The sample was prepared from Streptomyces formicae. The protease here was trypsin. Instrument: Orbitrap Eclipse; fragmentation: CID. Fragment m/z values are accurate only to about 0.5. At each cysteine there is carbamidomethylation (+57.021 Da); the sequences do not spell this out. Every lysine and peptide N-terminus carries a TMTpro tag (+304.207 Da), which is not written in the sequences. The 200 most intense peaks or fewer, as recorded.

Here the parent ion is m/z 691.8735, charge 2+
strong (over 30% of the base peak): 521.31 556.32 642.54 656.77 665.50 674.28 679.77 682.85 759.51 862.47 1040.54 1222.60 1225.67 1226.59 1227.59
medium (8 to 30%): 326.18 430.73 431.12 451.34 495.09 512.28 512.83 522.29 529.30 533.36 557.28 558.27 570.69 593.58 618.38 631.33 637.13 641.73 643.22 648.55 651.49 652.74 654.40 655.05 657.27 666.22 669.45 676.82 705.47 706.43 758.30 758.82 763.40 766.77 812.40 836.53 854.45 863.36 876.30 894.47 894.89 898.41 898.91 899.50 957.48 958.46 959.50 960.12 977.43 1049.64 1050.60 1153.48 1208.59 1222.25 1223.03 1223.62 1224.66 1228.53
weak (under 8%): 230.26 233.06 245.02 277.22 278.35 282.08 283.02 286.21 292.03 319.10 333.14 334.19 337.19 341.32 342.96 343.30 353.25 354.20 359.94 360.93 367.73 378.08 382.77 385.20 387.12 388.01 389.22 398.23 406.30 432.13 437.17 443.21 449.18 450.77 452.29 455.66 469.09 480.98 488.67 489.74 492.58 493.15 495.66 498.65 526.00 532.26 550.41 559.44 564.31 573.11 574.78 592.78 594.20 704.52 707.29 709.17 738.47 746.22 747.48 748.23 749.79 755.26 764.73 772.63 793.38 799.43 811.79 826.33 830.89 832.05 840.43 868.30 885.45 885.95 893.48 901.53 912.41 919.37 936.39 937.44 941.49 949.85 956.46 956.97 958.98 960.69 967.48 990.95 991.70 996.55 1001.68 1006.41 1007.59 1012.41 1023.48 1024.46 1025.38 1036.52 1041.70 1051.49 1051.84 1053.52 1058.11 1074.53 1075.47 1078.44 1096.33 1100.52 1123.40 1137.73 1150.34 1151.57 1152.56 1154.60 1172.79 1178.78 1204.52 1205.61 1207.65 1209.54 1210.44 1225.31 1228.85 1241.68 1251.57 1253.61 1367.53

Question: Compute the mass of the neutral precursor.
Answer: 1381.732 Da = 2 × (m/z − 1.00728).

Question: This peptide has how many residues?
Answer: It has 9 residues.

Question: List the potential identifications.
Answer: TDFSVWPAR
Assignment confidence: 0.99

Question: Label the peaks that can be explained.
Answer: {"862.47": "y7", "521.31": "b2", "682.85": "p-H2O(2+)", "1040.54": "b6", "854.45": "b5", "512.28": "y4-NH3", "1208.59": "b8", "529.30": "y4", "863.36": "y7 13C", "836.53": "b5-H2O", "959.50": "y8-H2O", "977.43": "y8", "522.29": "b2 13C", "326.18": "y3-NH3", "406.30": "b1", "1209.54": "b8 13C", "343.30": "y3", "1041.70": "b6 13C"}

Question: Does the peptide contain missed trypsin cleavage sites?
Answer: Missed sites: 0.